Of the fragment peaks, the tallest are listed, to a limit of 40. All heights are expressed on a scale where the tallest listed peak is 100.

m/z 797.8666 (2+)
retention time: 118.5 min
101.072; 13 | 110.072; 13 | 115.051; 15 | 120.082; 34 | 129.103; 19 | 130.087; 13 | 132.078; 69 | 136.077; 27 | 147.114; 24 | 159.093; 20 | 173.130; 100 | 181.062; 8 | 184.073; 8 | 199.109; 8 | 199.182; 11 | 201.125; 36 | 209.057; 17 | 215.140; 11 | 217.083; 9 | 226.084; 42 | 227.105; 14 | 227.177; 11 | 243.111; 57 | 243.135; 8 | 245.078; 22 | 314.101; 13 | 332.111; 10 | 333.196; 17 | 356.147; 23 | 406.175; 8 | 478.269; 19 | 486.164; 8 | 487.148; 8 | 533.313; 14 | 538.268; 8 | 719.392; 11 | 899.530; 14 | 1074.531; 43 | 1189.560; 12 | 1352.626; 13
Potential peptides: {"NQYDPEEWSLWK": 0.99}
Modifications: none; Cleavages seen: 7 of 11; Precursor neutral mass: 1593.719 Da; Order taken from the database: N1-Q2, P5-E7, S9-L10
Assignments:
- y1, 147.114
- y2, 333.196
- y4, 533.313
- y5, 719.392
- y8, 1074.531
- y9, 1189.560
- y10, 1352.626
- b2, 243.111
- b3, 406.175
- y1-H2O, 129.103
- y1-NH3, 130.087
- b2-NH3, 226.084
- int. PEE, 356.147
- imm Q, 101.072
- imm Y, 136.077
- imm W, 159.093

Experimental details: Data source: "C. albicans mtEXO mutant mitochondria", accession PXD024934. Sample organism: Candida albicans. Sample conditions: material: isolated mitochondria; extract: FASP trypsin digest. The sample was digested using trypsin. The instrument in this experiment was LTQ Orbitrap Elite; ions were fragmented by HCD.